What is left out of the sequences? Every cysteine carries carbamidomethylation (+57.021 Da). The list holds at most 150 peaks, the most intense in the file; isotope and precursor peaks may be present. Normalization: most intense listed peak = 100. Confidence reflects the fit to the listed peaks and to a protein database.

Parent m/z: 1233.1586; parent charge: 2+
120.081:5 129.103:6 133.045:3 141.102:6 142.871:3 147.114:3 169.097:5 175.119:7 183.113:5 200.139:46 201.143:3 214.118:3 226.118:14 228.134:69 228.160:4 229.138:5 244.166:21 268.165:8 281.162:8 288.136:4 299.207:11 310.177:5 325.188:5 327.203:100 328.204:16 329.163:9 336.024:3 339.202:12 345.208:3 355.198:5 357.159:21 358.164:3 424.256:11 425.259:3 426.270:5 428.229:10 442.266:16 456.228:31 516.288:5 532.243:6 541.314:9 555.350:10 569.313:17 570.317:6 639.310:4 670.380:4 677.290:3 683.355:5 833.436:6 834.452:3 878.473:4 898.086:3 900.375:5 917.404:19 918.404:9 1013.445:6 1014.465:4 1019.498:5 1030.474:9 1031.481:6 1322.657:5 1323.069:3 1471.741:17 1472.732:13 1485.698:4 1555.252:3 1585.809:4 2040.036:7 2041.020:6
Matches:
1. NLVVPAGMVLPLQNGEYDIPTPK (confidence 99%)
Calculated monoisotopic mass: 2464.3036 Da
Precursor mass error: -0.4 ppm
Explained intensity: 73%
Cleavages seen: 11 of 22
Protein match: Outer membrane protein assembly factor BamC (nlpB, B4EY77)
Protein positions: 49-71
Taxon: Proteus mirabilis
Observed mass: 2464.303 Da
Residues the ladder does not order: N1-L2, P5-L10, P11-N14, G15-E16, P20-T21
Marked peaks: y1 = 147.114; y2 = 244.166; y4 = 442.266; y5 = 555.350; y6 = 670.380; y7 = 833.436; y9 = 1019.498; y13 = 1471.741; y19 = 2040.036; b2 = 228.134; b3 = 327.203; b4 = 426.270; y1-H2O = 129.103; y4-H2O = 424.256; b3-NH3 = 310.177; a2 = 200.139; a3 = 299.207; int. PA-CO = 141.102; int. PA = 169.097; int. PAG = 226.118; int. VPA = 268.165; int. GMV = 288.136; int. VPAG = 325.188; int. PLQ = 339.202; int. PAGM = 357.159; int. PAGMV = 456.228; int. PAGMVL = 569.313; int. PLQNGE = 639.310; a2 isotope = 201.143; b2 isotope = 229.138; b3 isotope = 328.204; int. PAGM isotope = 358.164; y4-H2O isotope = 425.259; int. PAGMVL isotope = 570.317; y13 isotope = 1472.732

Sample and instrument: Species in the dataset: Candida albicans and Proteus mirabilis HI4320. Recorded for this sample: strain: HI4320; medium: KBM cell culture medium; treatment: none (unconditioned medium); time: 5 h. The protease used was trypsin. Instrument for these spectra: Q Exactive HF.